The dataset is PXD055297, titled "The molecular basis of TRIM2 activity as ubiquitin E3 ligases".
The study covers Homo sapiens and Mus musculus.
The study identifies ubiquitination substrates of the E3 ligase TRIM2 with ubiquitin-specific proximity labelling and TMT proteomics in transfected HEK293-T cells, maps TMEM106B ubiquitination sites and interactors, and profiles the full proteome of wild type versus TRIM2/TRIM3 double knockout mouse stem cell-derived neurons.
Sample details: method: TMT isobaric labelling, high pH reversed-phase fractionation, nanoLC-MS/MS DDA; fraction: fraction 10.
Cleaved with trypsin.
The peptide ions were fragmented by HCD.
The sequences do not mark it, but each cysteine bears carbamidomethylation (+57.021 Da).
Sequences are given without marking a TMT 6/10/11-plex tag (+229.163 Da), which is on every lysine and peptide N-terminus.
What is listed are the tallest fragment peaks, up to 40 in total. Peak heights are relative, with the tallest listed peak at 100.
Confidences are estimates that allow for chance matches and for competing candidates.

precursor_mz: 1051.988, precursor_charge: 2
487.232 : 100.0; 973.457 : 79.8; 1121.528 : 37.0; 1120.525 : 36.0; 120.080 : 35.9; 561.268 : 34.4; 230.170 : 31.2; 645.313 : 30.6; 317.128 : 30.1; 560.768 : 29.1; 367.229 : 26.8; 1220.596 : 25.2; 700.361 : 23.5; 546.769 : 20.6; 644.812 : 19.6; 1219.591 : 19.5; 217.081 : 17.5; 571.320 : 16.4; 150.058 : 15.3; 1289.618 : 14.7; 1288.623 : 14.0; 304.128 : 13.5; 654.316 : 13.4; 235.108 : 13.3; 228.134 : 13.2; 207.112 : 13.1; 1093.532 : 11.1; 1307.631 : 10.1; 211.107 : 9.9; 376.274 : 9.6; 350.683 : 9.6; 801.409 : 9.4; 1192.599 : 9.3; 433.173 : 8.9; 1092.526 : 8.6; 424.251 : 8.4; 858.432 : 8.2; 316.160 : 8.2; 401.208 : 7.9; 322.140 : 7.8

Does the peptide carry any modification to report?
Nope.

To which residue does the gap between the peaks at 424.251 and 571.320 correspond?
Subtraction gives 147.069, which matches the residue mass of phenylalanine (F) (147.068).

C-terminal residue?
Methionine, i.e. M.

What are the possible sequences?
HGFETGDFVSFSEVQGM (confidence 99%)

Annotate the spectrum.
m/z 120.080: imm(F)
m/z 150.058: y1
m/z 207.112: internal-SF-CO
m/z 217.081: internal-SE
m/z 228.134: internal-VQ
m/z 230.170: cleaved tag
m/z 235.108: internal-SF
m/z 304.128: internal-SFS-H2O
m/z 317.128: y3-H2O
m/z 322.140: internal-SFS
m/z 367.229: b1
m/z 424.251: b2
m/z 560.768: b8²⁺
m/z 561.268: b8²⁺+i
m/z 571.320: b3
m/z 644.812: b10-H2O²⁺
m/z 645.313: b10-H2O²⁺+i
m/z 700.361: b4
m/z 801.409: b5
m/z 858.432: b6
m/z 973.457: b7
m/z 1092.526: a8
m/z 1093.532: a8+i
m/z 1120.525: b8
m/z 1121.528: b8+i
m/z 1219.591: b9
m/z 1220.596: b9+i
m/z 1288.623: b10-H2O
m/z 1289.618: b10-H2O+i